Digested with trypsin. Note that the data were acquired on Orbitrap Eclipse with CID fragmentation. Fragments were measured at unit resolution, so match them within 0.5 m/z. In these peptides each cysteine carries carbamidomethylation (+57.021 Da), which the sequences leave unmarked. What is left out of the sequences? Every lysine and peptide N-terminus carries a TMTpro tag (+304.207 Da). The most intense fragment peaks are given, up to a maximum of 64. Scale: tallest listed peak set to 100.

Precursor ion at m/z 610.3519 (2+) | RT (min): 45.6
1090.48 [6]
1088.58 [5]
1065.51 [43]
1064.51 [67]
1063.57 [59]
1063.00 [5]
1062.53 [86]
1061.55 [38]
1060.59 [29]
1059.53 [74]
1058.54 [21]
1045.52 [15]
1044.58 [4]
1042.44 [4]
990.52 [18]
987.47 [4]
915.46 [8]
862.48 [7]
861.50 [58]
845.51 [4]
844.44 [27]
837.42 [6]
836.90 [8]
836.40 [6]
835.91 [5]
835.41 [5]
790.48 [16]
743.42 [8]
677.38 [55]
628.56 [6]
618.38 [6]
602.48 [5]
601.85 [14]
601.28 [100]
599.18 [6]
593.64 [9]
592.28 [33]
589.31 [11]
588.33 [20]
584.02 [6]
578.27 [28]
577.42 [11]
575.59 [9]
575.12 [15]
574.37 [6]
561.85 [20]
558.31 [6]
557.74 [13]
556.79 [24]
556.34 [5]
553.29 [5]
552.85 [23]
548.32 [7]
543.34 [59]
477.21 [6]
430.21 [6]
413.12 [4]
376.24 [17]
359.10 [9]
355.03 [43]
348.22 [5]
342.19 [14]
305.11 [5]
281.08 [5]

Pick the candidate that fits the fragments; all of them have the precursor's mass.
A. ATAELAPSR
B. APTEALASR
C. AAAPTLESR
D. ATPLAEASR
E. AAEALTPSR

Answer: A
Matching the b and y ions to the spectrum gives 12 for A, 4 for B, 3 for C, 6 for D and 5 for E.

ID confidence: 99%
Peak labels:
precursor-H2O++	601.28
y5	543.34
b6	861.50
b4	677.38
y8	844.44
b1	376.24
b5	790.48
b8	1045.52
y3-NH3	342.19
y3	359.10
y7	743.42
b3	548.32
b6 13C	862.48
b2	477.21
y4	430.21
a1	348.22
y4-NH3	413.12
y8 13C	845.51